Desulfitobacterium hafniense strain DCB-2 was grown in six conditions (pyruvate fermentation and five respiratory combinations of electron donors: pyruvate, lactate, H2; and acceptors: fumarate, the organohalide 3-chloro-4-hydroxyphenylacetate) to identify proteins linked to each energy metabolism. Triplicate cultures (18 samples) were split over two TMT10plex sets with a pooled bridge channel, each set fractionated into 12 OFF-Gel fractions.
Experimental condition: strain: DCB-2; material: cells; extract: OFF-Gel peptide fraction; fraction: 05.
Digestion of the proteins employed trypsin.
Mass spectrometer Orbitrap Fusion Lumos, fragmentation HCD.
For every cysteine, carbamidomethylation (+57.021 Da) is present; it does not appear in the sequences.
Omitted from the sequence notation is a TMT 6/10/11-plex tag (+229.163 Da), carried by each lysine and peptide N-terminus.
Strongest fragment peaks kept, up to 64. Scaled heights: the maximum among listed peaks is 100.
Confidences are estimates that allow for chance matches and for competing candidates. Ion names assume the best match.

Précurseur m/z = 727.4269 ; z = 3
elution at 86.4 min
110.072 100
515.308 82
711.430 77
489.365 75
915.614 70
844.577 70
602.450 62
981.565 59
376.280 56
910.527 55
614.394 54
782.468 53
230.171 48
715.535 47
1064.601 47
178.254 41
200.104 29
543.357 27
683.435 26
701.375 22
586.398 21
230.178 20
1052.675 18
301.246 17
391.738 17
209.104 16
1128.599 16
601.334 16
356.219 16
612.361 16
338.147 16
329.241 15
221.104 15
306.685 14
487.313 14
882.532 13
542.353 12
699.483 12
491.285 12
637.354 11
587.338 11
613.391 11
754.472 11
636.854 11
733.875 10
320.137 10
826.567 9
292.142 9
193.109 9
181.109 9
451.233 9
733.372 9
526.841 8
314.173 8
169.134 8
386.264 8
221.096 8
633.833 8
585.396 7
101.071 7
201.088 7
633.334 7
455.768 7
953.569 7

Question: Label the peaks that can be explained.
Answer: [(101.071, "imm Q"), (110.072, "imm H"), (181.109, "HA-CO internal"), (200.104, "AQ internal"), (201.088, "AE internal"), (209.104, "HA internal"), (230.171, "intact tag"), (301.246, "a1"), (314.173, "AEI internal"), (320.137, "HAE-H2O internal"), (329.241, "b1"), (338.147, "HAE internal"), (356.219, "EII internal"), (376.280, "y1"), (386.264, "b2"), (451.233, "HAEI internal"), (487.313, "a3"), (489.365, "y2"), (515.308, "b3"), (526.841, "y7^2+"), (602.450, "y3"), (612.361, "b4"), (633.334, "b10^2+"), (633.833, "b10^2+ isotope"), (683.435, "a5"), (711.430, "b5"), (715.535, "y4"), (733.372, "b12^2+"), (733.875, "b12^2+ isotope"), (754.472, "a6"), (782.468, "b6"), (826.567, "y5-H2O"), (844.577, "y5"), (882.532, "a7"), (910.527, "b7"), (915.614, "y6"), (953.569, "a8"), (981.565, "b8"), (1052.675, "y7"), (1064.601, "b9-CH4SO"), (1128.599, "b9")]

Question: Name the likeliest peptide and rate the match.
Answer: VGEPVAQAM[+15.9949]HAEIILK (confidence 99%)

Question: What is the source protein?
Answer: YlqD protein (Dhaf_0715, B8FVZ3), residues 113 to 128.